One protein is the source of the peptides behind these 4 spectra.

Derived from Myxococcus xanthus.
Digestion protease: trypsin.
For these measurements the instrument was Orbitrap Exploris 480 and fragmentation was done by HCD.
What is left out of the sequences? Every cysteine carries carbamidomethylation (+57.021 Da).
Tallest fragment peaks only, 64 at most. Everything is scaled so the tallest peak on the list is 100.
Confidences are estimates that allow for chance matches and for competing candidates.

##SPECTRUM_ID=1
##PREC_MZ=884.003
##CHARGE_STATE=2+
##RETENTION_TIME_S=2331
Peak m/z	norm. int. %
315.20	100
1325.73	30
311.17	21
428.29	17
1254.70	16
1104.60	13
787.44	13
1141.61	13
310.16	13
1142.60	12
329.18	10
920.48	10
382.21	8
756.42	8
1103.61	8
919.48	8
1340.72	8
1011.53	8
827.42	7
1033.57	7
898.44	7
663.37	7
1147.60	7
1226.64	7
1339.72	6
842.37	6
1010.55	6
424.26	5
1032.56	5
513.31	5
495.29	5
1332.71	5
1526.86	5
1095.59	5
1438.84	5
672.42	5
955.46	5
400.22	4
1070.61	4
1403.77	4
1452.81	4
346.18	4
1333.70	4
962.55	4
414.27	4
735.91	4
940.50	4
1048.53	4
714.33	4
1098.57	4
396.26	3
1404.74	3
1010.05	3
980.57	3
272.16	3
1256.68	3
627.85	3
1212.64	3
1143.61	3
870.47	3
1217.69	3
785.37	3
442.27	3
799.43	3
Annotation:
y_3: 315.20
y_10: 1325.73
b_4-H2O: 311.17
y_4: 428.29
y_9: 1254.70
y_7: 787.44
y_8: 1141.61
b_4: 329.18
b_11 M+1: 1340.72
y_10++: 663.37
b_10: 1226.64
b_11: 1339.72
b_5-H2O: 424.26
b_6: 513.31
b_6-H2O: 495.29
b_9: 1095.59
y_11: 1438.84
y_6: 672.42
b_12: 1452.81
b_8-H2O: 962.55
a_5: 414.27
LK[Biotin]DM internal: 714.33
b_8: 980.57
SIA internal: 272.16
y_9++: 627.85
b_5: 442.27
Interpretation: AGISIALK[Biotin]DMIIPAK [0.90]

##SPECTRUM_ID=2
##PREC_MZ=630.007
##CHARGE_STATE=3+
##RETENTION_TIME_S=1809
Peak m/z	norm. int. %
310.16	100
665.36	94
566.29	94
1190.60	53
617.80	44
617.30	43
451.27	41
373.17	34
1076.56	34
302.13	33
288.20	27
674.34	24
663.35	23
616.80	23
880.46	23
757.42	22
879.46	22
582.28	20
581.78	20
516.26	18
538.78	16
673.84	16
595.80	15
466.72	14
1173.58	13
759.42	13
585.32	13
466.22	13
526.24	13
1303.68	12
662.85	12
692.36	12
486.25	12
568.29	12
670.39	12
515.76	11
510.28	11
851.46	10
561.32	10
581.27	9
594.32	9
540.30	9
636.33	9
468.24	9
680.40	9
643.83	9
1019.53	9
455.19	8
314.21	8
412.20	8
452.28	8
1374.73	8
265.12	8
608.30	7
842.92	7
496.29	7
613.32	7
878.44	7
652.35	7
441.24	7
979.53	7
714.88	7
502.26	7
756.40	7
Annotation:
y_5: 665.36
y_4: 566.29
y_8: 1190.60
y_3: 451.27
TEAA internal: 373.17
y_7: 1076.56
TEA internal: 302.13
y_2: 288.20
y_7++: 538.78
y_8++: 595.80
y_8-NH3: 1173.58
b_6: 585.32
y_9: 1303.68
y_6++: 510.28
b_9-H2O: 851.46
b_7-H2O: 680.40
y_9-NH3++: 643.83
y_6: 1019.53
b_3: 314.21
GK[Biotin] internal: 412.20
y_10: 1374.73
y_9++: 652.35
Interpretation: VLTEAAINGK[Biotin]VDYLR [0.90]

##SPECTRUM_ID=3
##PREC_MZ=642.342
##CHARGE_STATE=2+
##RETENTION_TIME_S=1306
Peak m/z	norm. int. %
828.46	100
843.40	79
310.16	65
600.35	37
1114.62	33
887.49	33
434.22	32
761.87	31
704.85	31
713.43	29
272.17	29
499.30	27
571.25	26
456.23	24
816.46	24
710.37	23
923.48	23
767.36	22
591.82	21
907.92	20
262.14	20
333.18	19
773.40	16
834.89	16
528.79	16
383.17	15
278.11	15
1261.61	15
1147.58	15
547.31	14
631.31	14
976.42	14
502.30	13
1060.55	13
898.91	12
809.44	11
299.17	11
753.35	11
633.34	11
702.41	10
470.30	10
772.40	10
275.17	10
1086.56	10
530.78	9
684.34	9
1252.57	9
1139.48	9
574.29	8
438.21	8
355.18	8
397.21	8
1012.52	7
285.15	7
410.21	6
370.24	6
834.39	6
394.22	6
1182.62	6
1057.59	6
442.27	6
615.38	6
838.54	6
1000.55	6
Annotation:
y_8: 828.46
y_6: 600.35
y_7: 713.43
y_2: 272.17
y_5: 499.30
b_3: 571.25
b_2: 456.23
y_9++: 591.82
parent-H2O++: 633.34
b_4: 684.34
b_2-H2O: 438.21
b_8: 1012.52
y_9: 1182.62
y_4: 442.27
Interpretation: TK[Biotin]DITGGLPR [0.90]

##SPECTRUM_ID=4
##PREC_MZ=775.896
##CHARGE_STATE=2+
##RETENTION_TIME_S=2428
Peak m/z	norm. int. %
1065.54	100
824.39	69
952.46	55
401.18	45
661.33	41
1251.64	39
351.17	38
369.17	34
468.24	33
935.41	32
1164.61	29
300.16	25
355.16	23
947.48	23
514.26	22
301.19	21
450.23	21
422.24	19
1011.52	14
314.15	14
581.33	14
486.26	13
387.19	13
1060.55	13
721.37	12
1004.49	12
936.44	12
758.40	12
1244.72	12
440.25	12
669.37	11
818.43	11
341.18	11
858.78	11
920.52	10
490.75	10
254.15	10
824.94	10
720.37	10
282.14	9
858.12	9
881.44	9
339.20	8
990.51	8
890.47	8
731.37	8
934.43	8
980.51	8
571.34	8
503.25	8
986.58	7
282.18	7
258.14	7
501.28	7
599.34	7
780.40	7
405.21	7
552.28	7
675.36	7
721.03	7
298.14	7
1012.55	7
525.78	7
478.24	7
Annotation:
y_9: 1065.54
y_7: 824.39
y_8: 952.46
y_4: 401.18
y_6: 661.33
y_11: 1251.64
b_4-H2O: 369.17
b_5-H2O: 468.24
y_8-NH3: 935.41
y_10: 1164.61
b_3: 300.16
y_5: 514.26
y_3: 314.15
b_6-H2O: 581.33
b_5: 486.26
b_4: 387.19
b_3-H2O: 282.14
b_8: 890.47
y_8-H2O: 934.43
b_6: 599.34
LQY internal: 405.21
LQYF internal: 552.28
Interpretation: EGLSVLQYFISTHG [0.99]

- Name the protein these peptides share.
  DNA-directed RNA polymerase subunit beta' (rpoC, Q1D7U2).

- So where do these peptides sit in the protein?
  AGISIALKDMIIPAK (623-637), EGLSVLQYFISTHG (756-769), TKDITGGLPR (1117-1126), VLTEAAINGKVDYLR (1322-1336).

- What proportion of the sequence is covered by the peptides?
  They cover 4% of the protein, 54 of its 1403 residues.